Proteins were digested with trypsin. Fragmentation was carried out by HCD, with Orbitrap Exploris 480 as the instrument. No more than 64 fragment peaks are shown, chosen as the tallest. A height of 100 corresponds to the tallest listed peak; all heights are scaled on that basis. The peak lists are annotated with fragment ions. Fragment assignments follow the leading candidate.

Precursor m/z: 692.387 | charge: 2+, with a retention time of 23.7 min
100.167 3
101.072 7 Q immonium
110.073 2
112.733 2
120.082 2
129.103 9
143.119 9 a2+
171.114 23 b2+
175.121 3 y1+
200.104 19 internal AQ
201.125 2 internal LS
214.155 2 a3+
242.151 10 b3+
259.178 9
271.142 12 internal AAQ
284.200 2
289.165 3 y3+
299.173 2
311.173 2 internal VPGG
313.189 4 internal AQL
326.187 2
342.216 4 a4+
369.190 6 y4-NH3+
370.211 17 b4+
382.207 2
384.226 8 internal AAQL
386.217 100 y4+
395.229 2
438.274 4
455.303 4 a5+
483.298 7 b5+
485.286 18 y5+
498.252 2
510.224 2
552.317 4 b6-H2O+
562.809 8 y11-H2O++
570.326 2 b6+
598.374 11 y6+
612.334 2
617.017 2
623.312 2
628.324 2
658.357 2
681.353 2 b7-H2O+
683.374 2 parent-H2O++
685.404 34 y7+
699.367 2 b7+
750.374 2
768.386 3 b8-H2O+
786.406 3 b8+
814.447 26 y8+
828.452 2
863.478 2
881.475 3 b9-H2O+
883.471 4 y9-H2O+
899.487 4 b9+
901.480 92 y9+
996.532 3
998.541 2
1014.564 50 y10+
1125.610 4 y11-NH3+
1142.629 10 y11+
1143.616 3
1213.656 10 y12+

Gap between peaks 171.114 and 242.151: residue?
The gap comes to 71.037. The residue that fits is alanine (A), residue mass 71.037.

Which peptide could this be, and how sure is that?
{"VAAQLSESLVPGGR": "near certain"}

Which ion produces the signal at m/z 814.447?
Identity of m/z 814.447: y8+ - the last 8 residues (ESLVPGGR), charge 1+.

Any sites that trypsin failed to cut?
No.